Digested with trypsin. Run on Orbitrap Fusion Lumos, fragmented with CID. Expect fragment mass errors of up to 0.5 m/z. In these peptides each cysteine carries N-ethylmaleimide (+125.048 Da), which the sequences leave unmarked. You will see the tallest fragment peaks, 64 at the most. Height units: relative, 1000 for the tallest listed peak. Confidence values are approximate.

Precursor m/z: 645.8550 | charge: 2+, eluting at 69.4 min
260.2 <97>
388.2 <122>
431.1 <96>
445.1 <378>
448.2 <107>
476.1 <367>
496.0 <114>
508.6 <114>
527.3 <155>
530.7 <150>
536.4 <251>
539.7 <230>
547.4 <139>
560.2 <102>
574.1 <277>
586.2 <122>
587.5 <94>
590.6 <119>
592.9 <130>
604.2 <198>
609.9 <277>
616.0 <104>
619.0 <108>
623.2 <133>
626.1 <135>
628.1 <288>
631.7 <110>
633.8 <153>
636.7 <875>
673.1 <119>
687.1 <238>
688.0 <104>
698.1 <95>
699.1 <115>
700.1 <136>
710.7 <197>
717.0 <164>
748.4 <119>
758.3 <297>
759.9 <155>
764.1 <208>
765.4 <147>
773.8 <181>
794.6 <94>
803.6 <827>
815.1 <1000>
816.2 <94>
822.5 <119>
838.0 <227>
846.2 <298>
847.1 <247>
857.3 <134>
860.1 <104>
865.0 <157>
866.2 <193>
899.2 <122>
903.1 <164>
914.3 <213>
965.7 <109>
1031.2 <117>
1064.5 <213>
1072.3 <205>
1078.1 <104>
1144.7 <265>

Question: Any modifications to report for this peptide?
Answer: No reportable modification.

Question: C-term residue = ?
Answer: K, lysine.

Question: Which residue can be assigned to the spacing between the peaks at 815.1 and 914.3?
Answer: It works out to 99.2, which fits valine (V) (residue mass 99.1).

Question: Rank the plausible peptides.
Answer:
  AFSAVGALEGQLK: 0.99

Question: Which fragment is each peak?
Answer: 388.2 is y(3), 445.1 is y(4), 476.1 is b(5), 574.1 is y(5), 604.2 is b(7), 636.7 is p-H2O++, 687.1 is y(6), 688.0 is y(6) 13C, 758.3 is y(7), 815.1 is y(8), 816.2 is y(8) 13C, 846.2 is b(9), 903.1 is b(10), 914.3 is y(9), 1031.2 is b(11), 1072.3 is y(11)

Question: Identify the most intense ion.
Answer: What appears at m/z 815.1 is y(8), namely the last 8 residues (GALEGQLK), charge 1+.

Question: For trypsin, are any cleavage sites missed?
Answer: No missed cleavages.

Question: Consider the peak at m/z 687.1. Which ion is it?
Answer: Identity of m/z 687.1: y(6) - the last 6 residues (LEGQLK), charge 1+.

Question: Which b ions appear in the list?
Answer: b5, b7, b9, b10 and b11.